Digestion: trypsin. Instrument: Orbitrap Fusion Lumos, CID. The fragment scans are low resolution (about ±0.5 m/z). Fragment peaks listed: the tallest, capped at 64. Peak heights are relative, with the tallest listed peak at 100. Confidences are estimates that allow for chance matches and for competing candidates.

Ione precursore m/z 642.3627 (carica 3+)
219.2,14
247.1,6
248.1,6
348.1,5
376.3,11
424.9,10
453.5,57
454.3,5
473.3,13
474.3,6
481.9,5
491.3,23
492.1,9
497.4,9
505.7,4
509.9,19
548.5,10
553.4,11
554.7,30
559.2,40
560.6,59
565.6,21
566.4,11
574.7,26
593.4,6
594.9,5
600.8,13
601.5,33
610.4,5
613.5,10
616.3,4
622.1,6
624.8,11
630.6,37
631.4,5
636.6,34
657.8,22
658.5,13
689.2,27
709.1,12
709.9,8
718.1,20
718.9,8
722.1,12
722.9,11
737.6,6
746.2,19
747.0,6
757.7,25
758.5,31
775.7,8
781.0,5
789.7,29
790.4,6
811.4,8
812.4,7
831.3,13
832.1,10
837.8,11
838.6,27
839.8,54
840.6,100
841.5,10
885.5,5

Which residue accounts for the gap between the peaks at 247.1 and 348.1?
Measured gap 101.0 versus residue mass 101.0: a match to threonine (T).

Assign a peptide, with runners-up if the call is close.
FVTSNTQELGK[TMT6plex]DK[TMT6plex]
Confidence in the match: confident, 99%

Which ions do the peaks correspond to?
  376.3 y(1)
  491.3 y(2)
  424.9 y(3) 2+
  453.5 y(4) 2+
  509.9 y(5) 2+
  574.7 y(6) 2+
  689.2 y(8) 2+
  746.2 y(9) 2+
  789.7 y(10) 2+
  839.8 y(11) 2+
  560.6 y(11) 3+
  247.1 b(2)
  348.1 b(3)
  718.1 b(11) 2+
  775.7 b(12) 2+
  473.3 y(2)-H2O
  709.1 b(11)-H2O 2+
  219.2 a(2)
  636.6 precursor-H2O 3+

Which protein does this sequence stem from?
Serrate RNA effector molecule homolog (SRRT, Q9BXP5), residues 700 to 712.

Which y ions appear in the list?
y1, y2, y3, y4, y5, y6, y8, y9, y10 and y11.